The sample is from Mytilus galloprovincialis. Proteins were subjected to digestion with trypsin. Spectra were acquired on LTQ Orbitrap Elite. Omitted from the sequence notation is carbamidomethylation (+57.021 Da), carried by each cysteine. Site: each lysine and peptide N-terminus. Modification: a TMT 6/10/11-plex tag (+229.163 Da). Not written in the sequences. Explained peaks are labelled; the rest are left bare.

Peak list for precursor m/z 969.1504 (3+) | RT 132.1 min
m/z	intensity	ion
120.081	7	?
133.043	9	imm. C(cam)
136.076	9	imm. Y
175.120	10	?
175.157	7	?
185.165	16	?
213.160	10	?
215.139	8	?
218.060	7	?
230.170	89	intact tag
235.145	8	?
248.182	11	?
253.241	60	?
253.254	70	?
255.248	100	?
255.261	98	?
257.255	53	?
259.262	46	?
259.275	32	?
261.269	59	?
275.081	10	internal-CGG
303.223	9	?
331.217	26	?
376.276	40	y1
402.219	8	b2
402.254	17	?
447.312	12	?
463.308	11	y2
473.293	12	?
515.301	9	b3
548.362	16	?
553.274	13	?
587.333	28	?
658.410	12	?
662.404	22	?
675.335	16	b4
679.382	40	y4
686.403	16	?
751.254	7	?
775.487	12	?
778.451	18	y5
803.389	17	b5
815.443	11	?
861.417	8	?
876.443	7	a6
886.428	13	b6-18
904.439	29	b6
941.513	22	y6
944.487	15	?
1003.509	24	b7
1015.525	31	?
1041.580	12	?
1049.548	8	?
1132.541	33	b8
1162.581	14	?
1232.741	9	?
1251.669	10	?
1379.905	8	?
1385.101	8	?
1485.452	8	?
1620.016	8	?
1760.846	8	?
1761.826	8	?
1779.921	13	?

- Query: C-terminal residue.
  K (lysine).

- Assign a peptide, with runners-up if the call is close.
  GDLCQTVETSSACGGIVYVSESK
How sure: near certain
Likely also present: TAANVEEAFINTAK, charge 2, m/z 969.04; its peaks: b2 402.254, y2 447.312, b3 473.293, y3 548.362, b4 587.333, y4 662.404, b5 686.403, y5 775.487, b6 815.443, b7 944.487, b8 1015.525, y9 1251.669